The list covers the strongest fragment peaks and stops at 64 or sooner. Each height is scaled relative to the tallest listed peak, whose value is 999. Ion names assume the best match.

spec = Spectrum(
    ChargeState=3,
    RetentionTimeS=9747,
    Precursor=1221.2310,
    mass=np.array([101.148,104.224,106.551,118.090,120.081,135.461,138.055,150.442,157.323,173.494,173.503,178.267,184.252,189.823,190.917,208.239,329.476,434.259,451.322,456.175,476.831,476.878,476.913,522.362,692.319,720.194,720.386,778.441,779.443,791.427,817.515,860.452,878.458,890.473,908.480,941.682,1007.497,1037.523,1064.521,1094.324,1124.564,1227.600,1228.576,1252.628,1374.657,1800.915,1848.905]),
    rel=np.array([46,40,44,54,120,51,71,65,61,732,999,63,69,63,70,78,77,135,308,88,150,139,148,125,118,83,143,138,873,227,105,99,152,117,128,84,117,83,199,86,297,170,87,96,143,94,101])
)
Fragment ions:
120.081 → imm F
434.259 → b1
451.322 → y1
522.362 → y2
720.386 → b4
779.443 → y4
791.427 → b5
860.452 → b6-H2O
878.458 → b6
890.473 → y5-H2O
908.480 → y5
1007.497 → b7
1037.523 → y6
1064.521 → b8
1124.564 → y7
1227.600 → b9
1252.628 → y8
1374.657 → b10
Best match: [TMTpro]-EGTQASEGYFSQSQEEEFAQSEEPC[Carbamidomethyl]AK[TMTpro], 99%
Mods: a TMTpro tag on the N-terminus, carbamidomethylation on C25 and a TMTpro tag on K27
Chemical formula: C143[13C]14H235N35[15N]4O59S
Precursor mass error: +1.4 ppm
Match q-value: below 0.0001
Protein: Drebrin (Dbn1, Q9QXS6)
Organism: Mus musculus
Neutral mass: 3660.671 Da

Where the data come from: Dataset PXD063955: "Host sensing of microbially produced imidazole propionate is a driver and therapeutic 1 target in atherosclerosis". Biological source: Mus musculus. enzyme=trypsin. How were the spectra acquired? On Orbitrap Fusion, using HCD.